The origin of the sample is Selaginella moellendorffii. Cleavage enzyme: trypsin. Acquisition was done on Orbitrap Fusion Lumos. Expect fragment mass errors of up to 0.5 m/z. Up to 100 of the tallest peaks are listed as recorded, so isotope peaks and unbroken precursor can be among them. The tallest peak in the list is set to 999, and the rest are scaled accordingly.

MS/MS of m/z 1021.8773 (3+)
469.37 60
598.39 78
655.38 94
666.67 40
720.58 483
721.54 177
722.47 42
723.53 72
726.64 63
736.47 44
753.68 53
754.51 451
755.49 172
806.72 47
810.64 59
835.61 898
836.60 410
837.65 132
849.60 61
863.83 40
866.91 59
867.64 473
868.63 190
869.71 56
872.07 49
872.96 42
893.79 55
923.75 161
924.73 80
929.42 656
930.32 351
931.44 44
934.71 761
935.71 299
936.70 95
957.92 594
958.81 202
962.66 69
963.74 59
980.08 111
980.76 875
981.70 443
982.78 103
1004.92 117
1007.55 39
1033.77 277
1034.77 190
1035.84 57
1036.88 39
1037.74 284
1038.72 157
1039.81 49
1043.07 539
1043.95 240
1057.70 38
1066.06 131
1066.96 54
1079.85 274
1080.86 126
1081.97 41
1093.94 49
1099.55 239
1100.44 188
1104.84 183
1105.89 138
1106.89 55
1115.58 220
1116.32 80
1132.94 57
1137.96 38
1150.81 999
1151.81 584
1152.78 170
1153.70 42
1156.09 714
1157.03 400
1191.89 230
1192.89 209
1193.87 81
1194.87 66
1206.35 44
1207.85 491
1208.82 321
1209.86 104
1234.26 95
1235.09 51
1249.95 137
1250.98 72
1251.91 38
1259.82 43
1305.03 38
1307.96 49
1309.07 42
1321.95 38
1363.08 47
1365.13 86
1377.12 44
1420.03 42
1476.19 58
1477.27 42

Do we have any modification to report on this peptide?
Yes (cyclisation to pyroglutamate on the N-terminus).

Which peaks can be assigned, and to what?
ion	m/z
y6	720.58
y7	835.61
y8	934.71
y9	1033.77
y10	1104.84
y11	1191.89
y13	1420.03
y17^2	929.42
y18^2	957.92
y20^2	1043.07
y21^2	1099.55
y22^2	1156.09
b4	469.37
b5	598.39
b6	655.38
b7	754.51
b8	867.64
b10	1037.74
b11	1150.81
b12	1207.85
b13	1321.95
b21^2	1066.06
b22^2	1115.58
b7-18	736.47
b8-18	849.60
b9-18	962.66
b19^2 or b9	980.76
y6 13C	721.54
b7 13C	755.49
y7 13C	836.60
b8 13C	868.63
y8 13C	935.71
y9 13C	1034.77
b10 13C	1038.72
y10 13C	1105.89
b11 13C	1151.81
y11 13C	1192.89
b12 13C	1208.82

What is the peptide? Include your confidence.
(-17.03)-QEDLEGVLLGIGNPLLDISAVVDPSFLEK [0.99]